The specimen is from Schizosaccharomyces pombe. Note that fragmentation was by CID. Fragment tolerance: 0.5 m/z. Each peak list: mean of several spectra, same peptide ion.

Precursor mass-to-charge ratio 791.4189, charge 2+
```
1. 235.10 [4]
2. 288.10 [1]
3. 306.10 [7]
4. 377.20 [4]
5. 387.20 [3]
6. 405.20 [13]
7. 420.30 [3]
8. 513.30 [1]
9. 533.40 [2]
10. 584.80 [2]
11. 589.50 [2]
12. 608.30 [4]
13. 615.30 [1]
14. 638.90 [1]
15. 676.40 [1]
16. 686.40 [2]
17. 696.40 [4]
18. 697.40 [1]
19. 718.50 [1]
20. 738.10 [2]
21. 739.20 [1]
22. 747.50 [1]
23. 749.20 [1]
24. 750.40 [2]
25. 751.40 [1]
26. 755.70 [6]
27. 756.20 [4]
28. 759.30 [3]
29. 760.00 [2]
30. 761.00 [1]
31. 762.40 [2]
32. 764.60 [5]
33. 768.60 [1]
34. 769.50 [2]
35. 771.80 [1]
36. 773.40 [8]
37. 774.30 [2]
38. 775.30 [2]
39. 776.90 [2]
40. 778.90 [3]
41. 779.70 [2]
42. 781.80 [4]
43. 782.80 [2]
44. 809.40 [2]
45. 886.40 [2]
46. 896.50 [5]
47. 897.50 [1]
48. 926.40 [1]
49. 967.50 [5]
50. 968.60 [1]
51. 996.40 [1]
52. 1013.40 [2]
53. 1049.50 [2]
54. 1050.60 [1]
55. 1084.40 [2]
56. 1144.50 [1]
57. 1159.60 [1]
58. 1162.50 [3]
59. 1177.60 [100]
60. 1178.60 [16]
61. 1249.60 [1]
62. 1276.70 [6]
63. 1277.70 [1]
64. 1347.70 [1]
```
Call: M[Oxidation]SAVPIASLYLSTGR (high)
Mods: oxidation on M1
Molecular formula: C69H116N18O22S
Calculated monoisotopic mass: 1580.8232 Da
Share of listed intensity explained: 69%
Protein match: Hexokinase-2 (hxk2, P50521)
Residues: 374-388
Species: Schizosaccharomyces pombe
Order not fixed by the main ion series: M1-S2, P5-I6, S12-R15
Matched peaks: {"y4": 420.30, "y5": 533.40, "y6": 696.40, "y8": 896.50, "y9": 967.50, "y11": 1177.60, "y12": 1276.70, "b2": 235.10, "b3": 306.10, "b4": 405.20, "b8": 773.40, "b11": 1162.50, "b4-H2O": 387.20, "a4": 377.20, "y6 isotope": 697.40, "b8 isotope": 774.30, "y8 isotope": 897.50, "y9 isotope": 968.60, "y11 isotope": 1178.60, "y12 isotope": 1277.70}